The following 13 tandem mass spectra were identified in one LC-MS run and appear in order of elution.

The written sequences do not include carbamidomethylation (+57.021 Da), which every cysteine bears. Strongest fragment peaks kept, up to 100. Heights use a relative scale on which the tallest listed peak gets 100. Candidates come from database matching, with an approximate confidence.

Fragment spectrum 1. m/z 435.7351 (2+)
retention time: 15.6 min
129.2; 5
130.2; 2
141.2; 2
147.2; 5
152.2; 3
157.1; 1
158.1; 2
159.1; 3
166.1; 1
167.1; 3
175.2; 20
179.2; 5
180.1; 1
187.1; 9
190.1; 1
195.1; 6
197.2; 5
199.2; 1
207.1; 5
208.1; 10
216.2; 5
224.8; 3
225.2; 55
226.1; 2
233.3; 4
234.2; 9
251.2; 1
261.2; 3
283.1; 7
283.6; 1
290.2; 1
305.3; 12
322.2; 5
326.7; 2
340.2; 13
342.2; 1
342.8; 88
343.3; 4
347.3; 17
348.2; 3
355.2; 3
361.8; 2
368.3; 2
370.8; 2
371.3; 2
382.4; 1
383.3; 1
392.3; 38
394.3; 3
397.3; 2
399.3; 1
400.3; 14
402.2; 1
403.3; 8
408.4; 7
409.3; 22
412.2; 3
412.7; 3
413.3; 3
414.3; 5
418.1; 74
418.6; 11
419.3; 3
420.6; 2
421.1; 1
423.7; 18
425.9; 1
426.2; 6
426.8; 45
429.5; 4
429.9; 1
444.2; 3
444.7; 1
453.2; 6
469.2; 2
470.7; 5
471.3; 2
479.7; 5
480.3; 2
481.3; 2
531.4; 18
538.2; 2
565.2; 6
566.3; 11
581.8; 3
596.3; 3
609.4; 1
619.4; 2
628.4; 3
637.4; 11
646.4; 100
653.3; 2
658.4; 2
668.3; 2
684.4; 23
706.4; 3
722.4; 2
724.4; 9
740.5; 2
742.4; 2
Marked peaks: {"147.2": "y1", "234.2": "y2", "305.3": "y3", "531.4": "y5", "646.4": "y6", "392.3": "y7^2", "225.2": "b2", "340.2": "b3", "453.2": "b4", "566.3": "b5", "637.4": "b6", "724.4": "b7", "129.2": "y1-H2O", "216.2": "y2-H2O", "400.3": "y4-H2O", "628.4": "y6-H2O", "207.1": "b2-H2O", "208.1": "b2-NH3", "322.2": "b3-H2O", "619.4": "b6-H2O", "706.4": "b7-H2O", "197.2": "a2", "426.8": "precursor-H2O^2"}
Top candidate: SHDLLASK
Match confidence: 0.99

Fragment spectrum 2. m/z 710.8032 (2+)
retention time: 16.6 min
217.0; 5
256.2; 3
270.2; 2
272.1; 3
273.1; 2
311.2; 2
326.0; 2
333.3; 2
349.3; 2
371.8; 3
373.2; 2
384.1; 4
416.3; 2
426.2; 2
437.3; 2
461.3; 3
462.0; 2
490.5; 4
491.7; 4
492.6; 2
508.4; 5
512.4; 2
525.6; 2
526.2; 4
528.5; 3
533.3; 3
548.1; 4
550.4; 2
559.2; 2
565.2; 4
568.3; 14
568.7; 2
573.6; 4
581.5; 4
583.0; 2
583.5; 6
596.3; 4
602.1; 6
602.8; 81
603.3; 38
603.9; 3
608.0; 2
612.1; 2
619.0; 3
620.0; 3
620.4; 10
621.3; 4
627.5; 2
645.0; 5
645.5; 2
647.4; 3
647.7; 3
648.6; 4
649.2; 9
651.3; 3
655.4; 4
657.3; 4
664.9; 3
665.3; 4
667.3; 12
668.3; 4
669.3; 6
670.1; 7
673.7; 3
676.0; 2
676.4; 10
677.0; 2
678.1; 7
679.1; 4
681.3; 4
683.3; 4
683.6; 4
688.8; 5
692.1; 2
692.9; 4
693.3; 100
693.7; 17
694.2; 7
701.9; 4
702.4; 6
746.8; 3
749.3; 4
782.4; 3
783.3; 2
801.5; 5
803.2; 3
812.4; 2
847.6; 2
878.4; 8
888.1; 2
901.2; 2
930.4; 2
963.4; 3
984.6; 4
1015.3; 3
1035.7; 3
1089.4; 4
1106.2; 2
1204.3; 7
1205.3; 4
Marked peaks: {"333.3": "y3", "533.3": "y5", "620.4": "y6", "749.3": "y7", "878.4": "y8", "602.8": "y11^2", "667.3": "y12^2", "217.0": "b2", "526.2": "b5-NH3", "621.3": "y6 isotope"}
Top candidate: SEPTQEESAEGEK
Match confidence: 0.99

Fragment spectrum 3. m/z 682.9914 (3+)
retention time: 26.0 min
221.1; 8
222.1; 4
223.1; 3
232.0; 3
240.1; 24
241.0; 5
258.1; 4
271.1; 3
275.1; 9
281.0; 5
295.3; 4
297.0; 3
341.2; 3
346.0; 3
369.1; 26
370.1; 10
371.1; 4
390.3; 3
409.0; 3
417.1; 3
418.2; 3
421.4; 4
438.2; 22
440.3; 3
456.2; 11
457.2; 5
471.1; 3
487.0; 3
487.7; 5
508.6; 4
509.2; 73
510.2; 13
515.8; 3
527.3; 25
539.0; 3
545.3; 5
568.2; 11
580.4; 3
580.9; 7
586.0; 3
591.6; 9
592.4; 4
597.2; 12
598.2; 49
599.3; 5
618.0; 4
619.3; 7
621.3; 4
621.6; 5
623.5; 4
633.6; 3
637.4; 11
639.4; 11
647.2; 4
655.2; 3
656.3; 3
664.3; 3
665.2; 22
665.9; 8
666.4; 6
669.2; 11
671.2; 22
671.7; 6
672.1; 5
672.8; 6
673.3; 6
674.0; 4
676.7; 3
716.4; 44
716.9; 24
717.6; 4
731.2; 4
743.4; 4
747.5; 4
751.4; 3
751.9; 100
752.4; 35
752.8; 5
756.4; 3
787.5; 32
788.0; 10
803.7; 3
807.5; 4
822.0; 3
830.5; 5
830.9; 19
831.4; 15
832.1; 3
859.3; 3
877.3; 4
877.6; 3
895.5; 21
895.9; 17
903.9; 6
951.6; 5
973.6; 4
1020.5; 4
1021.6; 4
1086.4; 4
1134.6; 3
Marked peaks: {"275.1": "y2", "390.3": "y3", "973.6": "y9", "637.4": "y12^2", "716.4": "y14^2", "751.9": "y15^2", "787.5": "y16^2", "830.9": "y17^2", "895.5": "y18^2", "258.1": "b2", "545.3": "b5", "240.1": "b2-H2O", "369.1": "b3-H2O", "456.2": "b4-H2O", "527.3": "b5-H2O", "598.2": "b6-H2O", "669.2": "b7-H2O"}
Top candidate: EQESAAASNSVNVNANADKK
Match confidence: 0.99

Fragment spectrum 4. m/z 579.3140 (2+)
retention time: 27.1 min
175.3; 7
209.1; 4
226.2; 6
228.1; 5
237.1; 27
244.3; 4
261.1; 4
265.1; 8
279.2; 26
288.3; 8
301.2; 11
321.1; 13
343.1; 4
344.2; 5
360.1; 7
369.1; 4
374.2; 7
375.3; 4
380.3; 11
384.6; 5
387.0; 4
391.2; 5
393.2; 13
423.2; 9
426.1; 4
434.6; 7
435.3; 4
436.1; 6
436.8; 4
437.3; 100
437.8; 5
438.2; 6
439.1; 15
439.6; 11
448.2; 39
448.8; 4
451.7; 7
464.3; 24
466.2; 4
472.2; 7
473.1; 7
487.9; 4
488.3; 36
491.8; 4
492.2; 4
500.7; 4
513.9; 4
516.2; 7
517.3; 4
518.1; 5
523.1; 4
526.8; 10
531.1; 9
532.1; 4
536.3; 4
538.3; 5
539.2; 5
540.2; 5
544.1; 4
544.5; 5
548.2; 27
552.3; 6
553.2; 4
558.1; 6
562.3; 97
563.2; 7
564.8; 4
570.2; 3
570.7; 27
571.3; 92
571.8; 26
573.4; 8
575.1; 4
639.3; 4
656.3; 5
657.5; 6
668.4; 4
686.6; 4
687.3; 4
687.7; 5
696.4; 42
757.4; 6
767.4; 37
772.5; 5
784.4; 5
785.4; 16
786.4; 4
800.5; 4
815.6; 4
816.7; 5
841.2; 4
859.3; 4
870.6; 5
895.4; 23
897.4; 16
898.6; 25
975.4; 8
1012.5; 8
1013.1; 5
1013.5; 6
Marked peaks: {"261.1": "y2", "374.2": "y3", "573.4": "y5", "228.1": "b2", "343.1": "b3", "472.2": "b4", "656.3": "b6", "784.4": "b7", "897.4": "b8", "639.3": "b6-NH3", "767.4": "b7-NH3", "571.3": "precursor-NH3^2"}
Top candidate: ARDEIAQLNK
Match confidence: 0.90

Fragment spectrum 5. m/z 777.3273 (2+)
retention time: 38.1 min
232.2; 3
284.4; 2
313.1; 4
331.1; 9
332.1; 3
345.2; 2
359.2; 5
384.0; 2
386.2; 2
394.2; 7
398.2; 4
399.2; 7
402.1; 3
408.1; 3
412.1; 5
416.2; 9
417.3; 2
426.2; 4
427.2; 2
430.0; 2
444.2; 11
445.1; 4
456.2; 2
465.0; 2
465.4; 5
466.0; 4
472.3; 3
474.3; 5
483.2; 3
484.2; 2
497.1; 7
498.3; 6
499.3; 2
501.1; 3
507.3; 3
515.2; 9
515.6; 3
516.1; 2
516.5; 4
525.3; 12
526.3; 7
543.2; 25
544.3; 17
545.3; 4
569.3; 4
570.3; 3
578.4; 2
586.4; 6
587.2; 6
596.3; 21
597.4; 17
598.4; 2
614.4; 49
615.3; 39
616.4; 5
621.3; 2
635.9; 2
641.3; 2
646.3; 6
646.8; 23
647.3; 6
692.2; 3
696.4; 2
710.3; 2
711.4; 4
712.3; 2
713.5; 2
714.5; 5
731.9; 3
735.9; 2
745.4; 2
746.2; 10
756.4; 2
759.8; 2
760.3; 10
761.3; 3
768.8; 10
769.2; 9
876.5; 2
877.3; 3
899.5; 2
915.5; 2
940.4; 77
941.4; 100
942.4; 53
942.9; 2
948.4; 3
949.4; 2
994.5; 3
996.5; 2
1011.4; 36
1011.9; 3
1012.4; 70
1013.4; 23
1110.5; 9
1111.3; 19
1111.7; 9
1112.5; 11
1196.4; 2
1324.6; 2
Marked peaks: {"232.2": "y2", "641.3": "y5", "940.4": "y8", "1011.4": "y9", "1110.5": "y10", "331.1": "b4", "444.2": "b5", "543.2": "b6", "614.4": "b7", "711.4": "b8", "994.5": "y9-NH3", "313.1": "b4-H2O", "426.2": "b5-H2O", "525.3": "b6-H2O", "596.3": "b7-H2O", "416.2": "a5", "515.2": "a6", "586.4": "a7", "445.1": "b5 isotope", "712.3": "b8 isotope"}
Top candidate: AGSDIVAPSDM[Oxidation]M[Oxidation]DGR
Match confidence: 0.99

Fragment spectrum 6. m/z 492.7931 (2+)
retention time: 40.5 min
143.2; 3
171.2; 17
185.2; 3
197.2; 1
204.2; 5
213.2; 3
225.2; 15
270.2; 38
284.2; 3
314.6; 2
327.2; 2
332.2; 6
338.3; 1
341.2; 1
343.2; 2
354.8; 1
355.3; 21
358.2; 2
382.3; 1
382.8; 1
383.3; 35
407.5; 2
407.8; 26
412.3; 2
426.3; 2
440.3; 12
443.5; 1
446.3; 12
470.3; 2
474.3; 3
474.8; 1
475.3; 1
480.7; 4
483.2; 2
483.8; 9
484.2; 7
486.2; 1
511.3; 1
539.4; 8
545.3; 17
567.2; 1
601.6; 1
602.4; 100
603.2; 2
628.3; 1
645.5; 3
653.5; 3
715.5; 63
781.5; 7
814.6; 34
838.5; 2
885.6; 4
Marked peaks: {"204.2": "y2", "332.2": "y4", "446.3": "y5", "545.3": "y6", "602.4": "y7", "715.5": "y8", "814.6": "y9", "407.8": "y9^2", "885.6": "y10", "171.2": "b2", "270.2": "b3", "383.3": "b4", "440.3": "b5", "539.4": "b6", "653.5": "b7", "781.5": "b9", "838.5": "b10", "143.2": "a2", "355.3": "a4", "412.3": "a5", "483.8": "precursor-H2O^2", "603.2": "y7 isotope"}
Top candidate: VAVIGVNGAGK
Match confidence: 0.99

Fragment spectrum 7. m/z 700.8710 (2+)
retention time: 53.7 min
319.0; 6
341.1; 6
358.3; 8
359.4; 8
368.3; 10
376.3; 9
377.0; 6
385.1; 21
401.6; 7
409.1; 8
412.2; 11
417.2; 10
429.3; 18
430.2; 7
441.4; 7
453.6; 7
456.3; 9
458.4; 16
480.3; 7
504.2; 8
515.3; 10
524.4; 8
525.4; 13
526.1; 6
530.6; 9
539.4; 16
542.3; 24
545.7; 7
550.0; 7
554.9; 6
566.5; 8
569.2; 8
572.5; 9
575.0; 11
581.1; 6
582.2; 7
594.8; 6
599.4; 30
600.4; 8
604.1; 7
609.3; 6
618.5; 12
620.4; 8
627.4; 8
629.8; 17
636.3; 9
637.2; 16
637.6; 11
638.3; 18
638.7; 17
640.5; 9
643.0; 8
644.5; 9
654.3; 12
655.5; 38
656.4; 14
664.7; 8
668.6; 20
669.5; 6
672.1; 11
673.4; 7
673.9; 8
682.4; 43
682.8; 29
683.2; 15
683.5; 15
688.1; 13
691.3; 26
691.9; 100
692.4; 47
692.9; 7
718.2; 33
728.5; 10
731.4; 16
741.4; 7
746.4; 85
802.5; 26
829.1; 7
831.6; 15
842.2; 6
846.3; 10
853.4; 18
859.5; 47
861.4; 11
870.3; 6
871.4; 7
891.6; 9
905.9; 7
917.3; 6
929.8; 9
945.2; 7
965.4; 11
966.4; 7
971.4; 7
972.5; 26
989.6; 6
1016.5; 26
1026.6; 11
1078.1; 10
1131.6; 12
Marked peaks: {"673.4": "y6", "802.5": "y7", "1016.5": "y9", "1131.6": "y10", "385.1": "b3", "599.4": "b5", "728.5": "b6", "1026.6": "b9", "358.3": "y3-NH3", "542.3": "y5-NH3", "368.3": "b3-NH3", "582.2": "b5-NH3", "456.3": "a4", "691.9": "precursor-H2O^2", "600.4": "b5 isotope"}
Top candidate: RLDVDENAIVTR
Match confidence: 0.90

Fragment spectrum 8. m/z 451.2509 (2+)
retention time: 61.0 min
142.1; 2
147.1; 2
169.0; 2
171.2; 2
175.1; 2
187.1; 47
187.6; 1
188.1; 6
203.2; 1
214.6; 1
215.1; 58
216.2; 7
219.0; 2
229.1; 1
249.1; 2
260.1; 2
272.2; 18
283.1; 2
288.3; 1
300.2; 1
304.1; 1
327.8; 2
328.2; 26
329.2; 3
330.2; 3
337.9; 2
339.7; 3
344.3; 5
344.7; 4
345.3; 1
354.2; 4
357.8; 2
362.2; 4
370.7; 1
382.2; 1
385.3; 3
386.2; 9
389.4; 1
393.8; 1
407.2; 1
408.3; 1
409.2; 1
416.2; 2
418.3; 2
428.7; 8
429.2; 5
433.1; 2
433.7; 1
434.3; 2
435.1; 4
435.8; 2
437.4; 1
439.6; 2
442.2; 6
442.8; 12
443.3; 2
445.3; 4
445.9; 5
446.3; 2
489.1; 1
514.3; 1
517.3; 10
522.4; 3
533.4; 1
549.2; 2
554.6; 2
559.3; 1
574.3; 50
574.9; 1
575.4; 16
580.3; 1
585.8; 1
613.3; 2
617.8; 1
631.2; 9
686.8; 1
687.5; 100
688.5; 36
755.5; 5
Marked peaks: {"147.1": "y1", "517.3": "y5", "574.3": "y6", "687.5": "y7", "344.3": "y7^2", "215.1": "b2", "328.2": "b3", "385.3": "b4", "755.5": "b8", "429.2": "y4-NH3", "187.1": "a2", "688.5": "y7 isotope"}
Top candidate: DVLGADALK
Match confidence: 0.99

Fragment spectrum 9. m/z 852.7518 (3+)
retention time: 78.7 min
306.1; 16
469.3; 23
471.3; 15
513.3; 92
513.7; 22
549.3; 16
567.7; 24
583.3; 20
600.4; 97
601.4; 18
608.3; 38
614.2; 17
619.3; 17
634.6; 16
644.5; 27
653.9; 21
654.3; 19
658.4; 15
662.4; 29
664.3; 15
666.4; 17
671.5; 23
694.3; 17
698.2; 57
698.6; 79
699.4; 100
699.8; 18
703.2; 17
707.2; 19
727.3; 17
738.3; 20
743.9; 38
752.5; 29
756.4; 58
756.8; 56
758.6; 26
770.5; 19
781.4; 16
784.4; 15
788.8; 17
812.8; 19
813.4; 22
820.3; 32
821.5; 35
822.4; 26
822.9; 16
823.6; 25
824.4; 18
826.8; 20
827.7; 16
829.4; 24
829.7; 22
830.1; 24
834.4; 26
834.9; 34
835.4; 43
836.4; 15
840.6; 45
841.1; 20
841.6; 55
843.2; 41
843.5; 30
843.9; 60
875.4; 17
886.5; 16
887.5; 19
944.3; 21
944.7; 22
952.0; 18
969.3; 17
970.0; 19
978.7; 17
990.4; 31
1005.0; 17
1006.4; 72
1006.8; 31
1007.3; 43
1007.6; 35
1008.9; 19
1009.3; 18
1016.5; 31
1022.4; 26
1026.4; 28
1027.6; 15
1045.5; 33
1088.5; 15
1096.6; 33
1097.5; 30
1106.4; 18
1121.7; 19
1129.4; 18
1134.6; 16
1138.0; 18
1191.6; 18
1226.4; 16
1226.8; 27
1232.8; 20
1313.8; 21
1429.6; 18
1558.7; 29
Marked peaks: {"513.3": "y4", "600.4": "y5", "671.5": "y6", "887.5": "y8", "1016.5": "y9", "1129.4": "y10", "664.3": "y12^2", "756.4": "y14^2", "843.2": "b8", "944.3": "b9", "1045.5": "b10", "835.4": "b16^2", "1022.4": "b20^2", "1191.6": "b23^2", "583.3": "y5-NH3", "1226.8": "y11 or y23-NH3^2", "601.4": "y5 isotope"}
Top candidate: STHAAEFVTTPSTPIEESASPLQR
Match confidence: 0.99

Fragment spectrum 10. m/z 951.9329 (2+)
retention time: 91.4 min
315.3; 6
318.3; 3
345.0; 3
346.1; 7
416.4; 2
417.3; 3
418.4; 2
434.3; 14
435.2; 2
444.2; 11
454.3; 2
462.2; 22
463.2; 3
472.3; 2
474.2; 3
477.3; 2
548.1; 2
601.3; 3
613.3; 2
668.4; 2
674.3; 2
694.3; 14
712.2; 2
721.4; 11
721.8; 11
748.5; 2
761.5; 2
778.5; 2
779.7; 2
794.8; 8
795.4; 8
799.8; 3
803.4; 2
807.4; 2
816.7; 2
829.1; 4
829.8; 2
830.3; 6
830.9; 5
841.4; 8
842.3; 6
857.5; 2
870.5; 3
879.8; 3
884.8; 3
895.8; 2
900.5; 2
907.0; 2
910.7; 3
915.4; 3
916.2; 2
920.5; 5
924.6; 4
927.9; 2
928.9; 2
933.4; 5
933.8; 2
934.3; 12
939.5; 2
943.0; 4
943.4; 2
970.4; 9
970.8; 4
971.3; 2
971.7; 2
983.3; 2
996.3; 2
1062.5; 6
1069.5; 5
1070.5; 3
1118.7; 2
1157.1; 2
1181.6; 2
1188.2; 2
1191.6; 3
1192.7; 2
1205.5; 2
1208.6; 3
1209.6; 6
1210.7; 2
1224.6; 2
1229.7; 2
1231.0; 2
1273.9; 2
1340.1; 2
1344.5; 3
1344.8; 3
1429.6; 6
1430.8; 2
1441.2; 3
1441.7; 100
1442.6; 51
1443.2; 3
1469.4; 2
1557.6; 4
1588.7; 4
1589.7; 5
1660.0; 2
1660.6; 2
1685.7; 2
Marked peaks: {"346.1": "y3", "474.2": "y4", "694.3": "y6", "841.4": "y7", "970.4": "y8", "1069.5": "y9", "1229.7": "y10", "1441.7": "y12", "721.4": "y12^2", "1588.7": "y13", "794.8": "y13^2", "315.3": "b4", "462.2": "b5", "933.4": "b9", "1062.5": "b10", "1209.6": "b11", "1429.6": "b13", "1557.6": "b14", "1685.7": "b15", "444.2": "b5-H2O", "915.4": "b9-H2O", "1191.6": "b11-H2O", "434.3": "a5", "943.0": "precursor-H2O^2", "463.2": "b5 isotope", "842.3": "y7 isotope", "916.2": "b9-H2O isotope", "1070.5": "y9 isotope", "1192.7": "b11-H2O isotope", "1210.7": "b11 isotope", "1442.6": "y12 isotope", "1589.7": "y13 isotope"}
Top candidate: SGVAFPDCVEFGYQQAK
Match confidence: 0.99

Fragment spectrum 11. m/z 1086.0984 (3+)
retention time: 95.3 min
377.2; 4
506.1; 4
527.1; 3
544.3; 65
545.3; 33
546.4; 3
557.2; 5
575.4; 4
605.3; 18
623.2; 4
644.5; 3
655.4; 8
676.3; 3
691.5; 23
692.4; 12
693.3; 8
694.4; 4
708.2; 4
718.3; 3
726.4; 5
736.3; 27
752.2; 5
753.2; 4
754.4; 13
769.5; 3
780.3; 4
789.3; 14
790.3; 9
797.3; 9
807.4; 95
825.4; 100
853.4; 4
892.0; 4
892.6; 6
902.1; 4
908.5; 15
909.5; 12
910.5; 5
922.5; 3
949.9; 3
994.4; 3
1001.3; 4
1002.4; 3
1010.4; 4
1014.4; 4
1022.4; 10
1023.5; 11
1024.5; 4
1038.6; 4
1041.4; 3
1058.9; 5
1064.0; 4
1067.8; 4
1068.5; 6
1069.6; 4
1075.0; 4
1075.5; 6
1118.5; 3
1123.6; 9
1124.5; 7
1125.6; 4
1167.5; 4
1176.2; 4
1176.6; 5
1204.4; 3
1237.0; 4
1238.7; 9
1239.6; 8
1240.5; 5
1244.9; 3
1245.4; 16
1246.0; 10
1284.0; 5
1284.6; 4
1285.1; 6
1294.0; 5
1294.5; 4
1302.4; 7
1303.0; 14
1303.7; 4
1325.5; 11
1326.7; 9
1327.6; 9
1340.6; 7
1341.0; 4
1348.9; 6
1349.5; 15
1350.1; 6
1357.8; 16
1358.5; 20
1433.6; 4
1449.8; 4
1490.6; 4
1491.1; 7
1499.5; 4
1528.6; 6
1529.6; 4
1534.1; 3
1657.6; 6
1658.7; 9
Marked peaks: {"544.3": "y5", "691.5": "y6", "908.5": "y8", "1022.4": "y9", "1123.6": "y10", "1238.7": "y11", "1325.5": "y12", "655.4": "b5", "692.4": "y6 isotope", "1239.6": "y11 isotope", "1326.7": "y12 isotope"}
Top candidate: DYDNFNPFERNDEGSMSDTNGCFPGQSR
Match confidence: 0.90

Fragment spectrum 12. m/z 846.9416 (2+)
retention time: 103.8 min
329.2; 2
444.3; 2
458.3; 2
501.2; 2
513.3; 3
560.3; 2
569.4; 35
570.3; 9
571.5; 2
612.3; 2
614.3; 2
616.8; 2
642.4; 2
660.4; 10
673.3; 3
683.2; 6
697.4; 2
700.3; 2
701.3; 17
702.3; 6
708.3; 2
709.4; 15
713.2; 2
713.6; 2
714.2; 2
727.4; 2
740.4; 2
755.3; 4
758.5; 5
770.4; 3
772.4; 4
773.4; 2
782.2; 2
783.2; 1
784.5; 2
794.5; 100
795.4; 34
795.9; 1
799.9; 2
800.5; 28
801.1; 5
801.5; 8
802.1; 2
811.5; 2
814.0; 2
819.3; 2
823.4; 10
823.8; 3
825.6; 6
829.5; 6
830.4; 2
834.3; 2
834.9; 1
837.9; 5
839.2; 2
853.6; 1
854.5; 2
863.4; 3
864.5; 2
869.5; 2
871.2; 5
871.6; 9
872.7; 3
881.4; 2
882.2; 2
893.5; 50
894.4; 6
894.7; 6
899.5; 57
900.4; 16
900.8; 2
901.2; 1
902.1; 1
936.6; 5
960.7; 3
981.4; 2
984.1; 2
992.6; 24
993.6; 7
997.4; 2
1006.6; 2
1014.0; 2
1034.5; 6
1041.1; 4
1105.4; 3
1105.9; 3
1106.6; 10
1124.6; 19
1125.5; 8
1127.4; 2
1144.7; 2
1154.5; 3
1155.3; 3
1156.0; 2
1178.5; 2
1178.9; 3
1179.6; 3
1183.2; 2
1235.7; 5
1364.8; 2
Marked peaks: {"569.4": "y5", "794.5": "y7", "893.5": "y8", "992.6": "y9", "1235.7": "y11", "811.5": "y14^2", "701.3": "b6", "800.5": "b7", "899.5": "b8", "1124.6": "b10", "709.4": "y13-H2O^2", "683.2": "b6-H2O", "881.4": "b8-H2O", "1106.6": "b10-H2O", "673.3": "a6", "772.4": "a7", "837.9": "precursor-H2O^2", "570.3": "y5 isotope", "702.3": "b6 isotope", "795.4": "y7 isotope", "894.4": "y8 isotope", "900.4": "b8 isotope", "993.6": "y9 isotope", "1125.5": "b10 isotope"}
Top candidate: AWAEGWVVPQPPSIR
Match confidence: 0.99

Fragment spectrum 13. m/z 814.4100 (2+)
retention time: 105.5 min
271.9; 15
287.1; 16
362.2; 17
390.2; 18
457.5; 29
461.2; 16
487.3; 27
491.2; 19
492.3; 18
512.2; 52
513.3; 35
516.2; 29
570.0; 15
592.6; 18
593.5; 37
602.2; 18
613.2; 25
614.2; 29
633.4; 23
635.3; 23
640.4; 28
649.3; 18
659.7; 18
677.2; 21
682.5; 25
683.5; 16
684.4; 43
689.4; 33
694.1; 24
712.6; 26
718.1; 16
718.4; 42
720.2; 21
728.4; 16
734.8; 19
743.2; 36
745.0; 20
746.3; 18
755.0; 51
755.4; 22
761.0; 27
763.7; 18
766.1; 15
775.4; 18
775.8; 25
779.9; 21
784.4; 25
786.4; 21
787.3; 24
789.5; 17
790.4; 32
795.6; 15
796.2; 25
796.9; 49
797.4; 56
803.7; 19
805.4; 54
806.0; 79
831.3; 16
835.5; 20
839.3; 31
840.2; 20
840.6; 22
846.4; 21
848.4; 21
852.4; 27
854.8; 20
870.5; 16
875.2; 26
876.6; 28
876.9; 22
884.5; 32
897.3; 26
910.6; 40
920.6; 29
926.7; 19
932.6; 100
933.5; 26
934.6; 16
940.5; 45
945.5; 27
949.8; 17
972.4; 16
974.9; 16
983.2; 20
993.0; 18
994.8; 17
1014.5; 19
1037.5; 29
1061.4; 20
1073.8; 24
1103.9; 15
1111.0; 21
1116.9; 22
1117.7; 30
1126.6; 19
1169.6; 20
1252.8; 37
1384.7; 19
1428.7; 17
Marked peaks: {"512.2": "y4", "613.2": "y5", "684.4": "y6", "797.4": "y7", "910.6": "y8", "1252.8": "y11", "491.2": "b4", "718.4": "b6", "831.3": "b7", "805.4": "precursor-H2O^2"}
Top candidate: [Acetyl]-SVFDNIILATDSYK
Match confidence: 0.99

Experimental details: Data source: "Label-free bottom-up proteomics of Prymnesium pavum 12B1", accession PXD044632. The origin of the sample is Prymnesium parvum. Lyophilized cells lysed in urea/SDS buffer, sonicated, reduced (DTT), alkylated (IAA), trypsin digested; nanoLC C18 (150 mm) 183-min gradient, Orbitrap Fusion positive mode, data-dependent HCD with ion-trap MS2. The sample: strain: 12B1; material: lyophilized cell pellet; extract: tryptic peptides (urea/SDS lysate). Digestion of the proteins employed trypsin. For these measurements the instrument was Orbitrap Fusion and fragmentation was done by CID. The fragment scans are low resolution (about ±0.5 m/z).